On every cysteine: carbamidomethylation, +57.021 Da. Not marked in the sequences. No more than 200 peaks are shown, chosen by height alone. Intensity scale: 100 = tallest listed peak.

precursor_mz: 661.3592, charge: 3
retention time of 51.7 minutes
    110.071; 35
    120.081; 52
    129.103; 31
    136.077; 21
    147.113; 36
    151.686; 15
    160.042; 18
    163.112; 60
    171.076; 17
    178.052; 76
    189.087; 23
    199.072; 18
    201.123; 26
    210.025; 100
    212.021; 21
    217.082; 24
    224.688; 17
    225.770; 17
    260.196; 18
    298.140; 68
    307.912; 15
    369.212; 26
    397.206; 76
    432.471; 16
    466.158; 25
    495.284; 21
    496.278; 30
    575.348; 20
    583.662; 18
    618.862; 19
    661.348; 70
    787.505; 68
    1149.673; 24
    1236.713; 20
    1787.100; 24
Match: ESDTSILSPQHPAIVFLK
Confidence in the match: 90%
Modifications: none
Theoretical neutral mass: 1981.0520 Da
Mass error: +1.9 ppm
Intensity explained: 33%
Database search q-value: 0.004
Order not shown by the fragments: E1-S2, D3-L7, P9-H11, P12-F16
Peak assignments: 787.505 = y7 | 120.081 = immonium F | 147.113 = y1 | 110.071 = immonium H | 129.103 = y1-H2O | 217.082 = b2 | 1149.673 = y10 | 189.087 = a2 | 1236.713 = y11 | 575.348 = y10(2+) | 618.862 = y11(2+) | 260.196 = y2 | 199.072 = b2-H2O

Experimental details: Proteins were digested with trypsin. Precursors were fragmented using HCD; instrument: Q Exactive.